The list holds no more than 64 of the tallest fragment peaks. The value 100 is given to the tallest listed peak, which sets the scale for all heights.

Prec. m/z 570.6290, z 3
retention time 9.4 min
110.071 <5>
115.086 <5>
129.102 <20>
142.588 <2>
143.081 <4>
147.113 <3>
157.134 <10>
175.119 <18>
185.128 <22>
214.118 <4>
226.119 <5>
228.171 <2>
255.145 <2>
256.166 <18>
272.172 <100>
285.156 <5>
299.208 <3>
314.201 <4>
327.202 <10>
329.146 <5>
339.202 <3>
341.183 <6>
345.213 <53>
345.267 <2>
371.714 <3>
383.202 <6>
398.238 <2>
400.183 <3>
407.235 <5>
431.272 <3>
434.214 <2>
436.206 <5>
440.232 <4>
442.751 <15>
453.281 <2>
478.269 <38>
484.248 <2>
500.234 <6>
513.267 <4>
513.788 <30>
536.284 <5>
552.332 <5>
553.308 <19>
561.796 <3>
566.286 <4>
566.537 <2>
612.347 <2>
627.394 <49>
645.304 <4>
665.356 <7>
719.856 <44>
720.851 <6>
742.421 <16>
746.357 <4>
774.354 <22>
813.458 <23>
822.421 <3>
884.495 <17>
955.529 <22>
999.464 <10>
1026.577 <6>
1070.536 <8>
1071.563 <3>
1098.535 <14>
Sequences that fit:
* YRNPNEPQVKPDPR (prob. 0.99)
Intensity explained: 35%; Protein match: Mammalian cell entry related domain protein (Amuc_0161, B2ULW1); Position in protein: 313-326; Observed mass: 1708.865 Da
Interpreted peaks: y1 = 175.12 | y2 = 272.17 | y4 = 484.25 | y5 = 612.35 | b3 = 434.21 | b5 = 645.30 | b6 = 774.35 | b7++ = 436.21 | b8 = 999.46 | b8++ = 500.23 | b9 = 1098.54 | b12++ = 719.86 | y2-NH3 = 255.15 | a6 = 746.36 | a9 = 1070.54 | internal KPD = 341.18 | internal PQVK = 453.28 | internal PQVKPD = 665.36
Likely also present: IAAAADPVKQR [z=2] - b2 = 185.13 | b3 = 256.17 | b4 = 327.20 | b5 = 398.24 | y3 = 431.27 | b6 = 513.27 | y5 = 627.39 | y6 = 742.42 | y7 = 813.46 | y8 = 884.50 | y9 = 955.53

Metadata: Derived from Akkermansia muciniphila ATCC BAA-835. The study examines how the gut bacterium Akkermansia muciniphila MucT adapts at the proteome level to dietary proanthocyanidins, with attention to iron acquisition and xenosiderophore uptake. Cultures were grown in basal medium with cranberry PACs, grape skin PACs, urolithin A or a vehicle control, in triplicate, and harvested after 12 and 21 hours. Experimental condition: strain: MucT (ATCC BAA-835); material: cells; medium: basal medium; treatment: vehicle control; time: 12 h. Digestion protease: trypsin. The fragmentation method was HCD, and the measurements were made on Orbitrap Exploris 480.